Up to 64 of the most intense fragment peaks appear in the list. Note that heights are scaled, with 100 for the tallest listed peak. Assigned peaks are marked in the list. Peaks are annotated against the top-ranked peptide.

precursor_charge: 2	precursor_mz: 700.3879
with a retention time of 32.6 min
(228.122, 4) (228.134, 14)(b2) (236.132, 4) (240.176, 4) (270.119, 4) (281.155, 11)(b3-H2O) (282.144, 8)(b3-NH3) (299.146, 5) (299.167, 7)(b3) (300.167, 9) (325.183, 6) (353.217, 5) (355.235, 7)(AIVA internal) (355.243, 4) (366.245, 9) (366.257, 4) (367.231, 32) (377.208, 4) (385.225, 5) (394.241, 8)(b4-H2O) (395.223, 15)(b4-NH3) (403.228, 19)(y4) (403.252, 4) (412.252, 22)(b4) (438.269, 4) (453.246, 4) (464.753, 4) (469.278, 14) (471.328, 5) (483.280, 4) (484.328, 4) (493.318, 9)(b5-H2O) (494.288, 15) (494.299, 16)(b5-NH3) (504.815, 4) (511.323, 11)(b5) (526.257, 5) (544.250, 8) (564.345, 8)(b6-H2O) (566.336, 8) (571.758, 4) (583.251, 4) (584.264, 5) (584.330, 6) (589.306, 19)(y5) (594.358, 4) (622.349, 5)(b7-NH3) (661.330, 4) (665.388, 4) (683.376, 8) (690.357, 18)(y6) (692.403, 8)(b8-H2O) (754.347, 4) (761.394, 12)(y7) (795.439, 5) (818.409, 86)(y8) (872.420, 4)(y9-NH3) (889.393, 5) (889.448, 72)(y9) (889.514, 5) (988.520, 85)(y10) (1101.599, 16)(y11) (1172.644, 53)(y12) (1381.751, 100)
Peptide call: QVAIVAGATWGQAK
Confidence: firm
Mods: none
Formula: C63H102N18O18
Theoretical neutral mass: 1398.7619 Da
Precursor mass error: -0.5 ppm
Explained intensity: 61%
Bonds covered: 9 of 13
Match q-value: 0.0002
Taxon: Caulobacter vibrioides
Specificity: one end was not made by the enzyme
Order not shown by the fragments: Q1-V2, G11-K14

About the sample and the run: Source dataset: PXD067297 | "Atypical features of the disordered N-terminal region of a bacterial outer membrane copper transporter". Biological source: Caulobacter vibrioides NA1000. Recorded for this sample: strain: NA1000; medium: PYE. The proteins had been digested by trypsin. Spectrometer: timsTOF Pro.